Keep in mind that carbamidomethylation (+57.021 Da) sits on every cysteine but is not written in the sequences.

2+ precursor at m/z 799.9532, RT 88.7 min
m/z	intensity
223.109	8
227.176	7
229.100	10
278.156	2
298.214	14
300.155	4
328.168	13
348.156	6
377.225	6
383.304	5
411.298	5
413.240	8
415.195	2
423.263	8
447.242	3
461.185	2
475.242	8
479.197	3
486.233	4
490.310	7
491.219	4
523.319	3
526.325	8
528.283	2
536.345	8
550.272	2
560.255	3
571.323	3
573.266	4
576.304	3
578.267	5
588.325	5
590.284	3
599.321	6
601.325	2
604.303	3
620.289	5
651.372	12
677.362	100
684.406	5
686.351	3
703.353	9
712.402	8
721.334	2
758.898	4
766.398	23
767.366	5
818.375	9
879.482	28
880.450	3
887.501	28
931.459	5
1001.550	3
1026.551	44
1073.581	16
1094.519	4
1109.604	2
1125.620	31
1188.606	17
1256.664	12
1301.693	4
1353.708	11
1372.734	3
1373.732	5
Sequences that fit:
- ILALDWSPNVLVMK: 99%
Chemical formula: C75H123N17O19S | Mass error: +1.0 ppm | Matched intensity: 26% | Neutral mass: 1597.892 Da | Order taken from the database: S7-V10, M13-K14
Identified fragments: 887.501 [y8], 1188.606 [y10], 1073.581 [y9], 298.214 [b3], 413.240 [int. LALD], 712.402 [b6], 526.325 [b5], 490.310 [y4], 227.176 [b2], 377.225 [y3], 411.298 [b4], 684.406 [a6], 383.304 [a4], 1301.693 [y11], 486.233 [int. ALDW], 300.155 [int. ALD], 1372.734 [y12], 278.156 [y2], 528.283 [y9-H2O²⁺], 1109.604 [b10]

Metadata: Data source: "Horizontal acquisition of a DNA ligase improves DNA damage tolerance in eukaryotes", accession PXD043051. Species sampled: Adineta vaga. Sample details: material: whole animal soluble protein extract. Enzymatic digestion was performed using trypsin. Instrument of acquisition: timsTOF Pro.